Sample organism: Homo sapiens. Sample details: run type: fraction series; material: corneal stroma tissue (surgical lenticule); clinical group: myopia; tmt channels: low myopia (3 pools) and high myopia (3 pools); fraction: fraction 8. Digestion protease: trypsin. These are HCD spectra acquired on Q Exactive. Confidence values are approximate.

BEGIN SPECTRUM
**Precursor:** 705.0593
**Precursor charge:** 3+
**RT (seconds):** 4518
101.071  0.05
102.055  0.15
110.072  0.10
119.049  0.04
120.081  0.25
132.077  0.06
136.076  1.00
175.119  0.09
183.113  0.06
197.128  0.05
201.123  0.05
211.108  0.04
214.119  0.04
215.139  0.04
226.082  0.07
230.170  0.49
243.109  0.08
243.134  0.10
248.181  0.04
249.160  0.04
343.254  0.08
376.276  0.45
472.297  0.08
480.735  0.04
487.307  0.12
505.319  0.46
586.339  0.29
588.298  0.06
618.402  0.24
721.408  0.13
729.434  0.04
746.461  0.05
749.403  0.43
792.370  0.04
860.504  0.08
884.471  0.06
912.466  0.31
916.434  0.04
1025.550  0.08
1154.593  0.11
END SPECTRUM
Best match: [TMT6plex]-LENYYLEVNQLEK[TMT6plex], very high
Mods: a TMT 6/10/11-plex tag on the N-terminus and a TMT 6/10/11-plex tag on K13 | Theoretical neutral mass: 2112.1509 Da | Mass error: +2.5 ppm | Matched intensity: 82% | Cleavages seen: 12 of 12 | Neutral mass: 2112.156 Da | Residues the ladder does not order: none
Fragment matches:
y1: 376.276
y2: 505.319
y3: 618.402
y4: 746.461
y5: 860.504
b1: 343.254
b2: 472.297
b3: 586.339
b4: 749.403
b5: 912.466
b6: 1025.550
b7: 1154.593
y2-18: 487.307
y4-17: 729.434
a4: 721.408
a5: 884.471
internal-VN: 214.119
internal-LE-28: 215.139
internal-NQ: 243.109
internal-LE: 243.134
imm(Q): 101.071
imm(E): 102.055
imm(Y): 136.076
whole tag: 230.170